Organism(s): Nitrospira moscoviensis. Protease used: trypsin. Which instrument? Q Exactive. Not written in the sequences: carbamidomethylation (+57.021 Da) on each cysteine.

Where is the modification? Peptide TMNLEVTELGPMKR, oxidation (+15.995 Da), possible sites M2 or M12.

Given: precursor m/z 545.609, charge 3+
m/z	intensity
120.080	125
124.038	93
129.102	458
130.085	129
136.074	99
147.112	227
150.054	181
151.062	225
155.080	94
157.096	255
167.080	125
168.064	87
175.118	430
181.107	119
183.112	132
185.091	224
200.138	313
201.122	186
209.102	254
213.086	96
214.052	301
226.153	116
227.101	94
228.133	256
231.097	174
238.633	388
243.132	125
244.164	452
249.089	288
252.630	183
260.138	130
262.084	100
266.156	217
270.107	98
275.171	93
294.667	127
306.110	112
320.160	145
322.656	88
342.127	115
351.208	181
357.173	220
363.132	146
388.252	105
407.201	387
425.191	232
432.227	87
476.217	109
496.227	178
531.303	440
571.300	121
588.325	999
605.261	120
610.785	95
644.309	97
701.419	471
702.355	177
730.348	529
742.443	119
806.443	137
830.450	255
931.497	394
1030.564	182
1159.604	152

site: M2 | peptide: TM[+15.9949]NLEVTELGPMKR. Modification at M2 explains y4 at 531.303, y5 at 588.325 and y8 at 931.497; modification at M12 does not.

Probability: 0.99
Fragment ions:
m/z 588.325: y5
m/z 531.303: y4
m/z 175.118: y1
m/z 931.497: y8
m/z 249.089: b2
m/z 830.450: y7
m/z 185.091: b2-CH4SO
m/z 357.173: internal NLE
m/z 266.156: y4(2+)
m/z 1030.564: y9
m/z 351.208: y6(2+)
m/z 1159.604: y10
m/z 363.132: b3
m/z 294.667: y5(2+)
m/z 571.300: y5-NH3
m/z 605.261: b5
m/z 476.217: b4
Looks chimeric with: RYSPPEVSAM[+15.9949]ILQK, charge 3, m/z 545.62; its peaks: y1 147.112, y2 275.171, y3 388.252, b3 407.201, b6 730.348, y7 806.443